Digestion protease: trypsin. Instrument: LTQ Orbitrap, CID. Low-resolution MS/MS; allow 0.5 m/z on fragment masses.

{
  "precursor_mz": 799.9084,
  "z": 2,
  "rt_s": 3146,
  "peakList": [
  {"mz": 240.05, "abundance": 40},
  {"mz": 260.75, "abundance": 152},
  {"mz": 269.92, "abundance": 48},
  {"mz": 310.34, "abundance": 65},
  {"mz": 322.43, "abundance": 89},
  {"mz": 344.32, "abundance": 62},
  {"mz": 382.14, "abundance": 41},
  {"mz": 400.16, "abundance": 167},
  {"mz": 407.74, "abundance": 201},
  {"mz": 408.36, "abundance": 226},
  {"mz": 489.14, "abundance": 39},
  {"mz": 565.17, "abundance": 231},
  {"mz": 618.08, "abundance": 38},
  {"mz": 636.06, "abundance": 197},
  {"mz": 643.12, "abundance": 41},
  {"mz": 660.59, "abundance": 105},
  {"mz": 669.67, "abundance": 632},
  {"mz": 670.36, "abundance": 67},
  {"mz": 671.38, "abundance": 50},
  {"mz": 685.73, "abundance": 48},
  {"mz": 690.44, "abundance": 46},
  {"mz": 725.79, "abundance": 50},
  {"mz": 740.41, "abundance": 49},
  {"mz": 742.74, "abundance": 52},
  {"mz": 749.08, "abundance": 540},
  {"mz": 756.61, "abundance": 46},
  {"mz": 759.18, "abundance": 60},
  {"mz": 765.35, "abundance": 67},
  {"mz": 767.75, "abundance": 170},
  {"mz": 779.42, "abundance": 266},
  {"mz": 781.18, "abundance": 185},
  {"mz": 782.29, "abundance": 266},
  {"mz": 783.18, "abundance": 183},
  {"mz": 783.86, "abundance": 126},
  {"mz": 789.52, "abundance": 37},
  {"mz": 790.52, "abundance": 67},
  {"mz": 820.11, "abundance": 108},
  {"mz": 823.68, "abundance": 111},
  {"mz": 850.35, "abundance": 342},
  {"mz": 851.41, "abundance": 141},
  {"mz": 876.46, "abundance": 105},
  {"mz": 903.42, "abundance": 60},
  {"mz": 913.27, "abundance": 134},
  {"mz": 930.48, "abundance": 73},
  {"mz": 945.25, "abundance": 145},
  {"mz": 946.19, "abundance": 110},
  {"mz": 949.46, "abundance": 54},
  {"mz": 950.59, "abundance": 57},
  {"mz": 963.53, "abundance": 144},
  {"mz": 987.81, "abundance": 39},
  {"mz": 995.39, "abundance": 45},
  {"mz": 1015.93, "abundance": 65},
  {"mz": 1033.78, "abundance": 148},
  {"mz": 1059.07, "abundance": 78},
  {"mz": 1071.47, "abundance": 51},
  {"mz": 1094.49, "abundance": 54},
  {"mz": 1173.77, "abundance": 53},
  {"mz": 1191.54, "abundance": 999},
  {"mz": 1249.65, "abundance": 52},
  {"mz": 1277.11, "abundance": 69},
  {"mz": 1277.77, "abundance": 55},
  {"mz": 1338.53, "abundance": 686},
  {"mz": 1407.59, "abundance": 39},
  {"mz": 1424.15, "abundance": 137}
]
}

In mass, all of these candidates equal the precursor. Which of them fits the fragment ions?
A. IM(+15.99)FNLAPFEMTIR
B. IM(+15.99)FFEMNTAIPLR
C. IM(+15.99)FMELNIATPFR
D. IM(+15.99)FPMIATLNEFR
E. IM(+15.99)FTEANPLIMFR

D, sequence IM(+15.99)FPMIATLNEFR. b and y ions matched to peaks: 6 for A, 6 for B, 8 for C, 15 for D and 9 for E.

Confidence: near certain, 99%
Explained peaks: 260.75 [b2], 408.36 [b3], 565.17 [y4], 618.08 [b5-H2O], 636.06 [b5], 669.67 [y11^2], 749.08 [b6], 779.42 [y6], 820.11 [b7], 850.35 [y7], 851.41 [y7+i], 903.42 [b8-H2O], 963.53 [y8], 1094.49 [y9], 1191.54 [y10], 1277.77 [b11], 1338.53 [y11], 1407.59 [b12-NH3]